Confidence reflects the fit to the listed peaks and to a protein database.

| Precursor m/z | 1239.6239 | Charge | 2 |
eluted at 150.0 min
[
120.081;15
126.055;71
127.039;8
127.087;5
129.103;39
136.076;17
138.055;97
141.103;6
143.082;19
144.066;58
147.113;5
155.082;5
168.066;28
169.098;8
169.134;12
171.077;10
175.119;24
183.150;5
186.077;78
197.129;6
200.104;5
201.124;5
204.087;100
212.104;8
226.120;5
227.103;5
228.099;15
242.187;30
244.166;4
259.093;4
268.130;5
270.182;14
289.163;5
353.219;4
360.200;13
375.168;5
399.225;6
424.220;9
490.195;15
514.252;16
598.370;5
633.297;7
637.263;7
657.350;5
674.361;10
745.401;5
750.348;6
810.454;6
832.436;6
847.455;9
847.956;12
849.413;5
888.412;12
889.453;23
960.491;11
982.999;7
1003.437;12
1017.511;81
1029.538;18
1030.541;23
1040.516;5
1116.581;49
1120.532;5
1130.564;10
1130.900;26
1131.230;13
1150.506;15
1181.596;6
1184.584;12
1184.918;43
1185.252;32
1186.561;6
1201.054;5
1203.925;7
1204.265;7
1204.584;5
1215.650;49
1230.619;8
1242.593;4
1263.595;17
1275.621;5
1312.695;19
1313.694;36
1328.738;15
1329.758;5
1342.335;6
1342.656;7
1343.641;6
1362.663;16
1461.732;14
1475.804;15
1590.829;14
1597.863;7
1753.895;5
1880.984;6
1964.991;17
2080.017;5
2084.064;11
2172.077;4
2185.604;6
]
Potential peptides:
1. (cam)-VLEDPNYDFIVVGAGSAGSAVANR	0.65
2. something unlisted	0.35
Observed mass: 2477.233 Da
Fragment annotation: 175.119 -> y1 | 289.163 -> y2 | 360.200 -> y3 | 674.361 -> y7 | 745.401 -> y8 | 832.436 -> y9 | 889.453 -> y10 | 960.491 -> y11 | 1017.511 -> y12 | 1116.581 -> y13 | 1215.650 -> y14 | 1328.738 -> y15 | 1475.804 -> y16 | 1590.829 -> y17 | 1753.895 -> y18 | 1964.991 -> y20 | 982.999 -> y20++ | 2080.017 -> y21 | 1040.516 -> y21++ | 270.182 -> b2 | 399.225 -> b3 | 514.252 -> b4 | 888.412 -> b7 | 1003.437 -> b8 | 1150.506 -> b9 | 1263.595 -> b10 | 1362.663 -> b11 | 1461.732 -> b12 | 2172.077 -> b22-H2O | 129.103 -> a1 | 242.187 -> a2 | 1230.619 -> prec-H2O++ | 375.168 -> internal PNY | 490.195 -> internal DPNY | 637.263 -> internal PNYDF | 750.348 -> internal PNYDFI | 120.081 -> imm(F) | 136.076 -> imm(Y)

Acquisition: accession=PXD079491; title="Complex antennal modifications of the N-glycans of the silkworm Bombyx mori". Species sampled: Bombyx mori. Sample details: extract: HILIC glycopeptide enrichment, trypsin in-solution digest. The proteins had been digested by trypsin. MS2 spectra: HCD, acquired on Q Exactive HF.